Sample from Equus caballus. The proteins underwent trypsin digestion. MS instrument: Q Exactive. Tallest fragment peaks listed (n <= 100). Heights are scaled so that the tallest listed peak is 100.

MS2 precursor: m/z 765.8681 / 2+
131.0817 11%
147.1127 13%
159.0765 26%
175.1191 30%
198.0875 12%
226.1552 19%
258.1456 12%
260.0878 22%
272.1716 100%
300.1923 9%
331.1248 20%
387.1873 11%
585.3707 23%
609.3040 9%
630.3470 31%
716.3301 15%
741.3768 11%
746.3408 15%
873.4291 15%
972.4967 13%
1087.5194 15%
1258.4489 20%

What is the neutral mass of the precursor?
It is 1529.722 Da, since (m/z − 1.00728) × 2 gives that value.

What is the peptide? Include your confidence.
1. ASGDLDVDQPKEEK - 0.99

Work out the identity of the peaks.
y_1+ (147.11) | y_5+ (630.35) | y_7+ (873.43) | y_8+ (972.50) | y_9+ (1087.52) | b_2+ (159.08) | b_4+ (331.12) | y_2-H2O+ (258.15) | y_3-H2O+ (387.19) | y_6-NH3+ (741.38) | b_3-H2O+ (198.09) | a_2+ (131.08) | internal PK (226.16) | internal SGD (260.09)

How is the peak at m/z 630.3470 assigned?
At m/z 630.3470 the ion is y_5+, which denotes the last 5 residues (PKEEK), charge 1+.

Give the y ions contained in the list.
y1, y5, y7, y8 and y9.

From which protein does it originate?
Latent-transforming growth factor beta-binding protein 1 (LTBP1, F6W6E8), residues 1327 to 1340.